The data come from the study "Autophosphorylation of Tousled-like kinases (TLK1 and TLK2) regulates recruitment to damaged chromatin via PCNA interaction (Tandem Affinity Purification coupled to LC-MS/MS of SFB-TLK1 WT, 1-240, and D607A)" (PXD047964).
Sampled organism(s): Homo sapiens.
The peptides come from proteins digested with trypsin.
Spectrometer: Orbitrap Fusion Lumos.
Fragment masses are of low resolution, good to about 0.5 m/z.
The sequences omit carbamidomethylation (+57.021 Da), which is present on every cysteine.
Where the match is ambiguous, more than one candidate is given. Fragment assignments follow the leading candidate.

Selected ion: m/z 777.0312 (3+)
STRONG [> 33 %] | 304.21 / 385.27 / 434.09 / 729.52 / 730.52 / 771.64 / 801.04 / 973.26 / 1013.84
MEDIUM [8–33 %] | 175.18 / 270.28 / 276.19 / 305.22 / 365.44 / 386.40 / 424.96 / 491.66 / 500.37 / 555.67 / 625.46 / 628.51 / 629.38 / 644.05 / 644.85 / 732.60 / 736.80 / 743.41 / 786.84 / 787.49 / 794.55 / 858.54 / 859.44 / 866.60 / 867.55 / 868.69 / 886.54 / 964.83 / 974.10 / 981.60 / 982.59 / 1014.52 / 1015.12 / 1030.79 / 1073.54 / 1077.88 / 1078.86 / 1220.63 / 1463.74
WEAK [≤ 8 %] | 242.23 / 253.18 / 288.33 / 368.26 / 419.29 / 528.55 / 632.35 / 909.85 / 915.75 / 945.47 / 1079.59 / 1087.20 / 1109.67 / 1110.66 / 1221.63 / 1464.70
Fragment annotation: y1 175.18, y2 304.21, y5 632.35, y6 729.52, y6²⁺ 365.44, y7 866.60, y7²⁺ 434.09, y8 981.60, y9 1109.67, y9²⁺ 555.67, y12²⁺ 736.80, y16²⁺ 973.26, y17²⁺ 1030.79, y18²⁺ 1087.20, b2 270.28, b3 385.27, b5 628.51, b6 743.41, b7 858.54, b8 945.47, b9 1073.54, b10 1220.63, b12 1463.74, b12²⁺ 732.60, b13²⁺ 801.04, b17²⁺ 1013.84, b2-NH3 253.18, b3-NH3 368.26, a2 242.23, y12³⁺ or y8²⁺ 491.66, b3+i 386.40, b7+i 859.44, y7+i 867.55, b10+i 1221.63, b12+i 1464.70
Leading candidate: RIN(deam)NEDN(deam)SQFKDHPTLNER
Confidence: possible
Could also be: RIN(deam)N(deam)EDNSQFKDHPTLNER (possible)
Localization is not certain.
Organism: Homo sapiens